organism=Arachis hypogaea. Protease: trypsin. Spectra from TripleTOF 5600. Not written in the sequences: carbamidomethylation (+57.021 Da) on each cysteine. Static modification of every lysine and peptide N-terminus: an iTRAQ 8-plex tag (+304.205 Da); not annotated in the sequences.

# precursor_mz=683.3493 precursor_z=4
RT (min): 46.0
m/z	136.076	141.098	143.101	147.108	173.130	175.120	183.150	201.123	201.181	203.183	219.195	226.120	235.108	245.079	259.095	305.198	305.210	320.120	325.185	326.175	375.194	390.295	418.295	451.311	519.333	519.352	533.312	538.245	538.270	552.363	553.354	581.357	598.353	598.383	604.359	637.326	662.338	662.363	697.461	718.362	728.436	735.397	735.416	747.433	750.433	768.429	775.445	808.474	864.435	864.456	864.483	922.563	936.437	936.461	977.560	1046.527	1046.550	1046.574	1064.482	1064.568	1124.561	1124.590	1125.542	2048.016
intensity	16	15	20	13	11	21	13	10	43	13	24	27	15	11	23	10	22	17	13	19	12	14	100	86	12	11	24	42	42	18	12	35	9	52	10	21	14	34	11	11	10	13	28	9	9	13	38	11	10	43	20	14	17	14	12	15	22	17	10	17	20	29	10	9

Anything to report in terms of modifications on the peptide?
No modifications to list.

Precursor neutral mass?
Take the m/z, subtract 1.00728, multiply what remains by 4, and you get 2729.368 Da.

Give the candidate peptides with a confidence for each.
ITTDEISIVFGDAQGNQVYAER (confidence 0.99)

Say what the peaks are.
- Imm-Y, 136.076
- y1, 175.120
- intact tag, 305.210
- internal FGD, 320.120
- y3, 375.194
- a1, 390.295
- b1, 418.295
- b2, 519.352
- y4, 538.270
- y5, 637.326
- b4, 735.416
- b5, 864.456
- y8, 936.461
- b6, 977.560
- b7-18, 1046.574
- b7, 1064.568

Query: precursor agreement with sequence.
Calculation gives m/z 683.3526, hence an error of -4.9 ppm.

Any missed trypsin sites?
Missed cleavages: none.

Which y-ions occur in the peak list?
y1, y3, y4, y5 and y8.